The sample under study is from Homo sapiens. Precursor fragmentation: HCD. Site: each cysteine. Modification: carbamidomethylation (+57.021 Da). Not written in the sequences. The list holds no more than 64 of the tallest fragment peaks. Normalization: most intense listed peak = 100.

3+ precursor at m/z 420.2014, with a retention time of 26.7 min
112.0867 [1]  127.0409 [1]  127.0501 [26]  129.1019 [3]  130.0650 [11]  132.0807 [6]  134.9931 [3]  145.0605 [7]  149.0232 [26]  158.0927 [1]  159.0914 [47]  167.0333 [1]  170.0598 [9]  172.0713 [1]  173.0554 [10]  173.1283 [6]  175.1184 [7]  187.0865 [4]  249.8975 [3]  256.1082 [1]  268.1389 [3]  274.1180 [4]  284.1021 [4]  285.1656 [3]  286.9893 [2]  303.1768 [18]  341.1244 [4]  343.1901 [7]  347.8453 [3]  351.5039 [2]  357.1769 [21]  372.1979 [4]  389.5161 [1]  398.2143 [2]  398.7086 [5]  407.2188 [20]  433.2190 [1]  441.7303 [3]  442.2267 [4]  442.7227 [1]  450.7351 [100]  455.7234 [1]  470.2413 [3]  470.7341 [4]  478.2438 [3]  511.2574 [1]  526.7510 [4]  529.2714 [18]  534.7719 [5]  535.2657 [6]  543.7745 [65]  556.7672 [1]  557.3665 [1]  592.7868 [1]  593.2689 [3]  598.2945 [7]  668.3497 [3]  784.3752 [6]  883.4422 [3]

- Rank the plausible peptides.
  GDWSQRPEQR
Conf.: 0.99

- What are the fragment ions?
  imm(R-NH3) 112.0867
a2 145.0605
y1-NH3 158.0927
imm(W) 159.0914
b2 173.0554
y1 175.1184
internal-WS-H2O 256.1082
internal-WS 274.1180
y2-H2O 285.1656
y2 303.1768
b3-H2O 341.1244
y5++ 343.1901
internal-SQR 372.1979
y6-H2O++ 398.2143
y6-NH3++ 398.7086
y6++ 407.2188
y7-H2O++ 441.7303
y7-NH3++ 442.2267
y7++ 450.7351
y4-H2O 511.2574
y4 529.2714
y8-H2O++ 534.7719
y8-NH3++ 535.2657
y8++ 543.7745
y5-NH3 668.3497
y7-NH3 883.4422

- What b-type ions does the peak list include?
  b2.

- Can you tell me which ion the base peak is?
  At m/z 450.7351 the ion is y7++, which denotes the last 7 residues (SQRPEQR), charge 2+.

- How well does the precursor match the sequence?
  The computed m/z is 420.2023; the error is therefore -2.1 ppm.

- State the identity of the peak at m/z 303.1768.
  You are looking at y2 at m/z 303.1768, which corresponds to the last 2 residues (QR), charge 1+.